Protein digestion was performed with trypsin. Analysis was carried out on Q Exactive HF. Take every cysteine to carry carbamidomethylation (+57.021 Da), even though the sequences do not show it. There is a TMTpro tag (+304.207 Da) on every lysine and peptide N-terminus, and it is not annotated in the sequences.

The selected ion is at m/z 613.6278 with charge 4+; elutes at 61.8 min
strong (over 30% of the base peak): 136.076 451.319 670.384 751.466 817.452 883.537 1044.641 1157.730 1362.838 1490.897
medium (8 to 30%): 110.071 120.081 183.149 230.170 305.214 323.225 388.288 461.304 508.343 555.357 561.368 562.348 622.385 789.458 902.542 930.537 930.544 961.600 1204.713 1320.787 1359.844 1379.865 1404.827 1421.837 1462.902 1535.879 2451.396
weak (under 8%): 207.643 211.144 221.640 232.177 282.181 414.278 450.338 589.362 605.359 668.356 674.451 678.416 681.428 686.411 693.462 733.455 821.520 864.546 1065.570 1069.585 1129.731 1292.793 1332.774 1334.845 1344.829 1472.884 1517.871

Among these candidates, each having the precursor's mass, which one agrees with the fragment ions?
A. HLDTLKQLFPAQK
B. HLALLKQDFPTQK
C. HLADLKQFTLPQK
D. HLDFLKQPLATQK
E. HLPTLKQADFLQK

The peptide is HLDFLKQPLATQK (D).

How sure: near certain, 99%
Fragment assignments: immonium H (110.071), immonium F (120.081), internal PL-CO (183.149), internal PL (211.144), b1++ (221.640), internal PLA (282.181), whole tag (305.214), a1+ (414.278), y1+ (451.319), b2+ (555.357), y2-H2O+ (561.368), y2-NH3+ (562.348), b3+ (670.384), internal LKQ (674.451), internal FLK (693.462), y4-H2O+ (733.455), y4+ (751.466), a4+ (789.458), b4+ (817.452), internal FLKQ (821.520), y5+ (864.546), a5+ (902.542), b5+ (930.537), y6+ (961.600), a6+ (1334.845), b6-H2O+ (1344.829), b6+ (1362.838), a7+ (1462.902), b7-H2O+ (1472.884), b7+ (1490.897)